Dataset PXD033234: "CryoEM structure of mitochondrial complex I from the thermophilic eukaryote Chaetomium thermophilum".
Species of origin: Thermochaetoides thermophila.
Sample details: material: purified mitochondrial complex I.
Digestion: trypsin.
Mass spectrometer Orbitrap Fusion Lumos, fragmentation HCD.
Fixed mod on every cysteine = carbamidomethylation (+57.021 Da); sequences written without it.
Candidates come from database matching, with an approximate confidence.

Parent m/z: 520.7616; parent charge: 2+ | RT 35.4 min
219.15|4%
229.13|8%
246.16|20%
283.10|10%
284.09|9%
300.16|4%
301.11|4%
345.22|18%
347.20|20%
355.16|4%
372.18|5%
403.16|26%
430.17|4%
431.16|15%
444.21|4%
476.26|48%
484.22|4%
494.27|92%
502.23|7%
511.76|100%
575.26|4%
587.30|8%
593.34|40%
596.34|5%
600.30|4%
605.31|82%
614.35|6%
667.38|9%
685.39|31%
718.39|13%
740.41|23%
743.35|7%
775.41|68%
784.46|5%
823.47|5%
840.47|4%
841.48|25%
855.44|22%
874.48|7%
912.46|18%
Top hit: QGDFVFTAR (99%)
PTMs: none | Elemental formula: C47H69N13O14 | Monoisotopic mass: 1039.5087 Da | Share of listed intensity explained: 55% | Bonds covered: 7 of 8 | Protein: GOLD domain-containing protein (CTHT_0061170, G0SF86) | Protein positions: 80-88 | Taxon: Chaetomium thermophilum | Residues the ladder does not order: A8-R9
Assigned peaks:
- y2-NH3, 229.13
- y2, 246.16
- b3-H2O, 283.10
- b3-NH3, 284.09
- b3, 301.11
- y3, 347.20
- b4-H2O, 430.17
- b4-NH3, 431.16
- y4-H2O, 476.26
- y4, 494.27
- p-H2O++, 511.76
- y5, 593.34
- y6, 740.41
- y7, 855.44
- y8, 912.46
Likely co-fragmented peptide: LKAEATAVGIEMVAR (3+), giving y3 345.22, y5 605.31, b6 614.35, b7 685.39, y6 718.39, y7 775.41, b8 784.46, b9 841.48, y8 874.48